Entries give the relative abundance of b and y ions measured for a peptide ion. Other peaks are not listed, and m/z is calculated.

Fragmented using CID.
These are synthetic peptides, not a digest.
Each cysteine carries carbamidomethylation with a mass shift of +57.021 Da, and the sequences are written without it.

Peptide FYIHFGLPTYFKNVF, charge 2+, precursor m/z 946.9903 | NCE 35
507.293 4 y4
508.266 2 y8++
561.282 6 b4
654.361 5 y5
708.350 11 b5
735.382 12 y12++
757.895 5 b12++
765.372 6 b6
791.924 9 y13++
814.917 24 b13++
817.424 3 y6
864.451 100 b14++
873.456 4 y14++
878.456 38 b7
975.509 1 b8
1015.525 23 y8
1076.556 4 b9
1128.609 3 y9
1185.630 10 y10
1239.620 8 b10
1332.699 7 y11
1386.688 11 b11
1469.758 3 y12
1514.783 5 b12

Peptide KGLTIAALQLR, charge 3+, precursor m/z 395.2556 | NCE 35
175.119 7 y1
186.124 2 b2
200.631 4 b4++
208.634 8 y3++
257.173 2 b5++
265.176 32 y4++
288.203 38 y2
292.692 40 b6++
299.208 6 b3
300.695 42 y5++
328.211 61 b7++
336.214 53 y6++
384.753 72 b8++
400.255 3 b4
416.262 100 y3
448.782 36 b9++
499.821 7 y9++
505.324 11 b10++
513.340 43 b5
528.332 4 y10++
529.346 54 y4
584.377 44 b6
600.383 41 y5
655.414 62 b7
671.420 9 y6
768.498 9 b8
896.556 1 b9

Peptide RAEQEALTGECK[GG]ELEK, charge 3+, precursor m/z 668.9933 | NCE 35
228.146 4 b2
243.127 2 b4++
276.155 9 y2
307.648 5 b5++
343.167 9 b6++
357.188 7 b3
380.714 3 y5++
389.239 18 y3
399.709 4 b7++
450.233 30 b8++
460.729 22 y6++
478.743 3 b9++
485.247 12 b4
518.282 20 y4
525.250 7 y7++
543.265 5 b10++
553.761 32 y8++
604.285 63 y9++
614.289 61 b5
623.280 1 b11++
660.827 8 y10++
685.326 90 b6
696.345 4 y11++
744.349 6 b12++
760.420 27 y5
798.410 100 b7
808.870 17 b13++
824.896 2 y13++
865.412 12 b14++
889.417 2 y14++
899.458 47 b8
920.451 52 y6
924.936 3 y15++
929.934 20 b15++
956.480 15 b9
1049.493 16 y7
1085.522 19 b10
1106.515 47 y8
1207.562 29 y9
1245.553 5 b11
1320.646 4 y10

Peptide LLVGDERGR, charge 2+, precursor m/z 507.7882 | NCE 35
175.119 19 y1
227.175 49 b2
232.140 47 y2
259.146 79 y4++
316.659 72 y5++
326.244 12 b3
345.170 86 y6++
383.265 7 b4
388.242 40 y3
394.704 100 y7++
451.246 26 y8++
498.292 86 b5
517.284 56 y4
627.335 5 b6
632.311 9 y5
689.333 21 y6
783.436 5 b7
788.401 19 y7
840.457 9 b8

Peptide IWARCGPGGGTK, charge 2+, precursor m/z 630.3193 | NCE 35
248.160 3 y2
300.171 12 b2
305.182 4 y3
362.203 6 y4
371.208 2 b3
419.225 3 y5
445.219 5 y9++
478.232 3 b9++
480.738 26 y10++
506.743 5 b10++
516.278 100 y6
527.309 14 b4
557.267 8 b11++
573.299 11 y7
573.777 81 y11++
687.340 7 b5
733.330 14 y8
744.361 18 b6
841.414 3 b7
889.431 12 y9
898.435 11 b8
955.457 11 b9
960.468 46 y10
1012.478 12 b10
1113.526 19 b11
1146.547 2 y11

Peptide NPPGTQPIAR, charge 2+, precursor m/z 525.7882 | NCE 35
175.119 2 y1
212.103 9 b2
246.156 2 y2
292.679 2 y5++
309.156 2 b3
366.177 1 b4
420.240 100 y8++
456.293 17 y4
467.225 3 b5
468.767 80 y9++
584.352 6 y5
595.283 5 b6
685.399 3 y6
742.421 8 y7
805.420 2 b8
839.473 58 y8
876.457 2 b9

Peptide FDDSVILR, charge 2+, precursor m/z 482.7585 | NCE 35
175.119 10 y1
263.103 41 b2
288.203 22 y2
294.197 1 y5++
351.711 2 y6++
378.130 22 b3
401.287 75 y3
409.224 2 y7++
465.162 35 b4
500.355 32 y4
564.230 17 b5
587.388 40 y5
677.314 6 b6
702.414 100 y6
790.398 5 b7
817.441 17 y7